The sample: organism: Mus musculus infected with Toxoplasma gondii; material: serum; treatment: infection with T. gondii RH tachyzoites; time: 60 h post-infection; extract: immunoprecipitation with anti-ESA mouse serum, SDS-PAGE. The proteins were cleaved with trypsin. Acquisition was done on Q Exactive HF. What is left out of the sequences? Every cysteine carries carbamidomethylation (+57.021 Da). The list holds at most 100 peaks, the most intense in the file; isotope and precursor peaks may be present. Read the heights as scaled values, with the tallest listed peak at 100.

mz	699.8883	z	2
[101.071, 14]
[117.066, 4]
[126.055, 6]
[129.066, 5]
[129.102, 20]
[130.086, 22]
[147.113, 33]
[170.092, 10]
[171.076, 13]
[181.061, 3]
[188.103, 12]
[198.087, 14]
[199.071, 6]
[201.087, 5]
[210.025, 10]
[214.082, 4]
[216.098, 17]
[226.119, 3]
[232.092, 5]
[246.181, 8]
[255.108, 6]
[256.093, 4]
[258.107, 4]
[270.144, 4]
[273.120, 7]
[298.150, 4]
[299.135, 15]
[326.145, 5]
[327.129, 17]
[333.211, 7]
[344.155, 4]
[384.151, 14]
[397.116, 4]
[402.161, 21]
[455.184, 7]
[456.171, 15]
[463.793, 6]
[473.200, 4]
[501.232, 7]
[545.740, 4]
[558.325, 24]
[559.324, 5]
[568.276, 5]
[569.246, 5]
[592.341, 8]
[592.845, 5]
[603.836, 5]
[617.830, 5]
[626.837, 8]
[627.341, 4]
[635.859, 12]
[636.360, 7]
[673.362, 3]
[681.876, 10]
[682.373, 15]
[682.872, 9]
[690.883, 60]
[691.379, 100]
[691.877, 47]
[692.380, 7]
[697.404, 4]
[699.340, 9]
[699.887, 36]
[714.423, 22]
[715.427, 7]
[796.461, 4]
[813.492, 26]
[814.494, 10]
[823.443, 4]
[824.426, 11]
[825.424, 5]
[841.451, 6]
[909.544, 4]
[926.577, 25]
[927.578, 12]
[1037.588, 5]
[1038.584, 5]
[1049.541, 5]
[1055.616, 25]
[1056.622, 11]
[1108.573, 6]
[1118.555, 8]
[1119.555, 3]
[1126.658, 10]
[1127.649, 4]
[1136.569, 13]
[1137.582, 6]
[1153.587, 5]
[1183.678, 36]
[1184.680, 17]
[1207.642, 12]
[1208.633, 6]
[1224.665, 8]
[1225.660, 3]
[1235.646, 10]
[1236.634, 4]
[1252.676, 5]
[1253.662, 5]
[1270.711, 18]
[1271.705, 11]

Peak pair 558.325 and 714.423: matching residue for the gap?
The distance between the peaks is 156.098, which fits the residue mass of arginine (R), 156.101.

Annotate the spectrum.
- 101.07: a(1)
- 129.07: int(GA)
- 129.10: y(1)-H2O
- 130.09: y(1)-NH3
- 147.11: y(1)
- 188.10: a(2)
- 198.09: b(2)-H2O
- 199.07: b(2)-NH3
- 201.09: int(AE)
- 216.10: b(2)
- 226.12: int(PGA)
- 246.18: y(2)
- 255.11: b(3)-H2O
- 256.09: b(3)-NH3
- 258.11: int(GAE)
- 273.12: b(3)
- 326.15: b(4)-H2O
- 327.13: b(4)-NH3
- 333.21: y(3)
- 344.16: b(4)
- 455.18: b(5)-H2O
- 456.17: b(5)-NH3
- 463.79: y(9)++
- 473.20: b(5)
- 558.33: y(6)
- 559.32: y(6) M+1
- 568.28: b(6)-H2O
- 592.34: y(12)++
- 592.85: y(12)++ M+1
- 617.83: b(13)-H2O++
- 626.84: b(13)++
- 627.34: b(13)++ M+1
- 635.86: y(13)++
- 636.36: y(13)++ M+1
- 690.88: parent-H2O++
- 691.38: parent-NH3++
- 691.88: parent-NH3++ M+1
- 692.38: parent-NH3++ M+2
- 697.40: y(7)-NH3
- 699.89: parent++
- 714.42: y(7)
- 715.43: y(7) M+1
- 796.46: y(8)-NH3
- 813.49: y(8)
- 814.49: y(8) M+1
- 823.44: b(8)-H2O
- 824.43: b(8)-NH3
- 825.42: b(8)-NH3 M+1
- 841.45: b(8)
- 909.54: y(9)-NH3
- 926.58: y(9)
- 927.58: y(9) M+1
- 1038.58: y(10)-NH3
- 1049.54: b(11)-NH3
- 1055.62: y(10)
- 1056.62: y(10) M+1
- 1126.66: y(11)
- 1136.57: b(12)-NH3
- 1137.58: b(12)-NH3 M+1
- 1153.59: b(12)
- 1183.68: y(12)
- 1184.68: y(12) M+1
- 1224.67: a(13)
- 1225.66: a(13) M+1
- 1235.65: b(13)-NH3
- 1252.68: b(13)
- 1270.71: y(13)
- 1271.71: y(13) M+1

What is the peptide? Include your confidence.
QSGAELVRPGASVK, probability 99%

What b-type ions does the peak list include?
b2, b3, b4, b5, b8, b12 and b13.

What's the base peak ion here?
The ion at m/z 691.379 is parent-NH3++, corresponding to the whole peptide after loss of ammonia.